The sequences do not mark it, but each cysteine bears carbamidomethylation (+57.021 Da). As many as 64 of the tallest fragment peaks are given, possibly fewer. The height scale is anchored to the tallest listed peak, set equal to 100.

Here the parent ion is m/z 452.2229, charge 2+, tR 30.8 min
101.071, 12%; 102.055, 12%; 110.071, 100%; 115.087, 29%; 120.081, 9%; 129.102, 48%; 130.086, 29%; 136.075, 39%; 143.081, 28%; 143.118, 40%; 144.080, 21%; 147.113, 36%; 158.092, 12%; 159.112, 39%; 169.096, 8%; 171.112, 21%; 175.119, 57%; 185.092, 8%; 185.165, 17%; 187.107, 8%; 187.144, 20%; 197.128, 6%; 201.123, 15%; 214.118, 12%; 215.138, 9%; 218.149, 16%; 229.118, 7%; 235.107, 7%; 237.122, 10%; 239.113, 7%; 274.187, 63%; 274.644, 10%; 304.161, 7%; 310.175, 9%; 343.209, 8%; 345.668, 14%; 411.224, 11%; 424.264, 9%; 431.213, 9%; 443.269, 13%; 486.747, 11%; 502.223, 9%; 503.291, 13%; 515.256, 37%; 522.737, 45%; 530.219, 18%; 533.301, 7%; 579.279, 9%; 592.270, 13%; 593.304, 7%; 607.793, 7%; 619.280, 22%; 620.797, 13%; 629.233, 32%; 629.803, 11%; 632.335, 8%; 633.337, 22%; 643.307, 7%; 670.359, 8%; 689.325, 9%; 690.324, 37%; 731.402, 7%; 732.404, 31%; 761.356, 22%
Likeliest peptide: AAAAWEER
Posterior probability: 90%
PTMs: none
Theoretical neutral mass: 902.4246 Da
Precursor mass error: +7.3 ppm
Share of listed intensity explained: 19%
Cleavages seen: 5 of 7
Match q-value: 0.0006
From protein: Spectrin beta chain, non-erythrocytic 4 (SPTBN4, Q9H254)
Species: Homo sapiens
Measured neutral mass: 902.431 Da
Order taken from the database: W5-E6
Ions assigned: 175.119 y(1) | 690.324 y(5) | 115.087 a(2) | 143.081 b(2) | 761.356 y(6) | 619.280 y(4) | 102.055 imm E | 158.092 y(1)-NH3 | 214.118 b(3) | 304.161 y(2)

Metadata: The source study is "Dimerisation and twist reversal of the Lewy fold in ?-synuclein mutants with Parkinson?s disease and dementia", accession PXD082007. The origin of the sample is Homo sapiens. The protease here was trypsin. Fragmentation used: HCD.